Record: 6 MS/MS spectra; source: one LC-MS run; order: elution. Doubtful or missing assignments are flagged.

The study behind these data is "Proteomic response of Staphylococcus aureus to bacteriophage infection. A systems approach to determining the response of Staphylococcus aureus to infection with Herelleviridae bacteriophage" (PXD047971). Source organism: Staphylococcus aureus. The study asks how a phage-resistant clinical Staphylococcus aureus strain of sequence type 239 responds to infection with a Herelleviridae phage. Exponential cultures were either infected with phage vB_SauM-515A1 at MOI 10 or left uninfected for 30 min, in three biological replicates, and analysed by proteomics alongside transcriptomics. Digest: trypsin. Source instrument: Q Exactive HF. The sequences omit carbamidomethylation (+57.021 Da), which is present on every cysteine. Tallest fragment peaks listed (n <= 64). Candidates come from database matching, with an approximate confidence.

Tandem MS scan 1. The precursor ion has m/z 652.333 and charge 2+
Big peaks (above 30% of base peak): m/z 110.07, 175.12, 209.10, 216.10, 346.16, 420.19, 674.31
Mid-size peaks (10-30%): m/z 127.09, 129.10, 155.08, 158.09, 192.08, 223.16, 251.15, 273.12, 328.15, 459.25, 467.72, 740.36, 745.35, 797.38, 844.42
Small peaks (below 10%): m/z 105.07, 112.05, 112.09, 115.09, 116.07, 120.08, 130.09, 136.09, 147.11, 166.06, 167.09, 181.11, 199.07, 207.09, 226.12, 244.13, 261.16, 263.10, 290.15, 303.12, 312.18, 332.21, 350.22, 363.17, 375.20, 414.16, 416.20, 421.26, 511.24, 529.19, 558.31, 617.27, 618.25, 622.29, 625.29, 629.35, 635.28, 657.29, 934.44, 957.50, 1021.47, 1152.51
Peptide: AHHIVAPSDNNK at M+1 99%
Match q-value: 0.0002; Measured neutral mass: 1302.651 Da (M+1 peak); Stretches of unproven order: A1-H2, P7-D9
Fragment annotation:
147.11,y1
261.16,y2
375.20,y3
674.31,y6
745.35,y7
844.42,y8
957.50,y9
209.10,b2
346.16,b3
459.25,b4
558.31,b5
629.35,b6
129.10,y1-H2O
130.09,y1-NH3
244.13,y2-NH3
657.29,y6-NH3
328.15,b3-H2O
181.11,a2
350.22,internal HIV
414.16,internal PSDN
421.26,internal HIVA
110.07,Imm-H

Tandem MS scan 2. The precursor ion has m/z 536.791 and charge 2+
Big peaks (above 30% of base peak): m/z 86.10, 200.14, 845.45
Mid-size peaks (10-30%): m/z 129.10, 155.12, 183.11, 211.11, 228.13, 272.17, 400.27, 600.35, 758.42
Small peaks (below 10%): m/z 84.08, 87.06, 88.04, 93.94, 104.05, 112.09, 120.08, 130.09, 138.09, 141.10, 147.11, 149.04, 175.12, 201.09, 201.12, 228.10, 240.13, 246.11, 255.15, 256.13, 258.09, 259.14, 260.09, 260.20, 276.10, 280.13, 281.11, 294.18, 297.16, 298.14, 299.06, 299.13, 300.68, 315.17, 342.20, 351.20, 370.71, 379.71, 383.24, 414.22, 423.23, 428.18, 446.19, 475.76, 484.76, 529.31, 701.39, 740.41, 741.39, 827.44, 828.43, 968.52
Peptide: NLSGTAEKPR 99%
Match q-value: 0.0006; Measured neutral mass: 1071.567 Da; Stretches of unproven order: N1-L2
Fragment annotation:
175.12,y1
272.17,y2
400.27,y3
529.31,y4
600.35,y5
300.68,y5²⁺
701.39,y6
351.20,y6²⁺
758.42,y7
379.71,y7²⁺
845.45,y8
423.23,y8²⁺
228.13,b2
315.17,b3
255.15,y2-NH3
383.24,y3-NH3
342.20,y6-H2O²⁺
740.41,y7-H2O
741.39,y7-NH3
370.71,y7-H2O²⁺
827.44,y8-H2O
828.43,y8-NH3
414.22,y8-H2O²⁺
211.11,b2-NH3
297.16,b3-H2O
298.14,b3-NH3
87.06,a1
200.14,a2
183.11,internal LS-H2O
201.09,internal AE
201.12,internal LS
228.10,internal SGT-H2O
246.11,internal SGT
84.08,Imm-K-NH3
86.10,Imm-L/I
112.09,Imm-R-NH3

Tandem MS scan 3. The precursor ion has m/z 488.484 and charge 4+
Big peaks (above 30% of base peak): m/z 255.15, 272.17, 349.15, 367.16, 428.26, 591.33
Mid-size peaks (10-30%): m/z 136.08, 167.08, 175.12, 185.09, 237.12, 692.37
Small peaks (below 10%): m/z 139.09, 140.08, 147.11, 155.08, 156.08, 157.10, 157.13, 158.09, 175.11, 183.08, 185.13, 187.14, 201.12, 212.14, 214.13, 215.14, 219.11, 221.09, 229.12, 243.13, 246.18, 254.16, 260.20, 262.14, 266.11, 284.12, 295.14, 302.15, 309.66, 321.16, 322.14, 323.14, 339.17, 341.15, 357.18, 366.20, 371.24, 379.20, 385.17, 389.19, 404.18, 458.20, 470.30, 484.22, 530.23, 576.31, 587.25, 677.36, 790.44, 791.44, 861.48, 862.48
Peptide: no reliable match
Measured neutral mass: 1949.907 Da

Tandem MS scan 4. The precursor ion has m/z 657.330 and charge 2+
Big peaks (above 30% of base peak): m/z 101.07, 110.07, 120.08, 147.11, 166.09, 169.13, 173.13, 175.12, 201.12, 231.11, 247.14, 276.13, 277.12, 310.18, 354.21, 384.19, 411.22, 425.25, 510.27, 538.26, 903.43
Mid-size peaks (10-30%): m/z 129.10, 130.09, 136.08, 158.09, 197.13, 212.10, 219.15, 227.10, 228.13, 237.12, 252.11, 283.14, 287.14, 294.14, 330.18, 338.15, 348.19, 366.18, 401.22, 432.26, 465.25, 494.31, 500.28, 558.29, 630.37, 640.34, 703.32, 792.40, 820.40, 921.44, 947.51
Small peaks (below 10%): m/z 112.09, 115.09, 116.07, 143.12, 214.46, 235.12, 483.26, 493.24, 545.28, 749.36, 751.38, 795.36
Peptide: SIEAHPNATVQF 99%
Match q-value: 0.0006; Measured neutral mass: 1312.645 Da; Stretches of unproven order: S1-I2, E3-H5, P6-N7
Fragment annotation:
166.09,y1
294.14,y2
201.12,b2
538.26,b5
749.36,b7
820.40,b8
921.44,b9
276.13,y2-H2O
277.12,y2-NH3
366.18,b7-H2O²⁺
903.43,b9-H2O
173.13,a2
510.27,a5
792.40,a8
283.14,internal PNA
338.15,internal EAH
384.19,internal PNAT
483.26,internal PNATV
101.07,Imm-Q
110.07,Imm-H
120.08,Imm-F

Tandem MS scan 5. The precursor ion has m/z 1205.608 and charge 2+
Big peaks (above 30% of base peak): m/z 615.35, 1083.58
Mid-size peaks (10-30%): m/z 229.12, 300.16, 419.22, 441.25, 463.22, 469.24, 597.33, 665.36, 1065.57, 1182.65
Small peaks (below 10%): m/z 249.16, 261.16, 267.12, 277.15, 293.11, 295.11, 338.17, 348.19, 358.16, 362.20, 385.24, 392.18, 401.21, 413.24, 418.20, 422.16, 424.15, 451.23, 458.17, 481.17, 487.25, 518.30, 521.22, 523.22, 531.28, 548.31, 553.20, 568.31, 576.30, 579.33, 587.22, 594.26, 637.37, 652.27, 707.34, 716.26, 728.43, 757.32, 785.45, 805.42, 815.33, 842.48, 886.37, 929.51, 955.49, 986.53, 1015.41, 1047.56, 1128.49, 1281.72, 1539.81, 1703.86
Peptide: LDAIYMYEEVVPGSGGLPVGTGGK at M+1 99%
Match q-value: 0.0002; Measured neutral mass: 2409.201 Da (M+1 peak); Stretches of unproven order: L1-D2, G22-K24
Fragment annotation:
261.16,y3
362.20,y4
419.22,y5
518.30,y6
615.35,y7
728.43,y8
785.45,y9
842.48,y10
929.51,y11
986.53,y12
1083.58,y13
1182.65,y14
1281.72,y15
1539.81,y17
229.12,b2
300.16,b3
413.24,b4
576.30,b5
707.34,b6
1128.49,b9
401.21,y5-H2O
597.33,y7-H2O
1065.57,y13-H2O
385.24,a4
548.31,a5
249.16,internal IY-CO
267.12,internal YM-CO
277.15,internal IY
293.11,internal YE
295.11,internal YM
348.19,internal AIY
358.16,internal EEV
422.16,internal YEE
424.15,internal MYE
458.17,internal YMY
463.22,internal DAIY
469.24,internal PGSGGL
521.22,internal YEEV
553.20,internal MYEE
587.22,internal YMYE

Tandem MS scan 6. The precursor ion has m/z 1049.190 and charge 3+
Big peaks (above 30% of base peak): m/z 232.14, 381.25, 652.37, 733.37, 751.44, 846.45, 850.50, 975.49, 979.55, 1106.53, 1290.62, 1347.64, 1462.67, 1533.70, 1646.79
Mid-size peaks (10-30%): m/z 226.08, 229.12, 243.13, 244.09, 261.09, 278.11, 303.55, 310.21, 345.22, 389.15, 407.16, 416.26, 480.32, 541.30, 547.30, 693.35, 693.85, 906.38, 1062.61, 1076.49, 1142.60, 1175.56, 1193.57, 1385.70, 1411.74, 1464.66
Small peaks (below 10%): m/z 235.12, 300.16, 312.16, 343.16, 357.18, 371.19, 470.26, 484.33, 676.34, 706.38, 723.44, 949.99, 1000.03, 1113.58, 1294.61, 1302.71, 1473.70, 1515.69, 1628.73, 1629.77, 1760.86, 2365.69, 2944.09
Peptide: PIVAVGDVVEYNEILADGPSMELGEMALGR at M+1 90%
Measured neutral mass: 3144.548 Da (M+1 peak); Stretches of unproven order: P1-V3, G6-D7, N12-E13, G29-R30
Fragment annotation:
232.14,y2
345.22,y3
416.26,y4
547.30,y5
676.34,y6
733.37,y7
846.45,y8
975.49,y9
1106.53,y10
1193.57,y11
1290.62,y12
1347.64,y13
1462.67,y14
1533.70,y15
1646.79,y16
310.21,b3
381.25,b4
480.32,b5
652.37,b7
751.44,b8
850.50,b9
979.55,b10
1142.60,b11
1385.70,b13
1175.56,y11-H2O
1515.69,y15-H2O
1629.77,y16-NH3
723.44,a8
226.08,internal NE-H2O
229.12,internal VE
243.13,internal EI
244.09,internal NE
261.09,internal ME
278.11,internal YN
300.16,internal LAD
343.16,internal AVGD
357.18,internal NEI
371.19,internal VGDV
389.15,internal GEMA
407.16,internal EYN
470.26,internal NEIL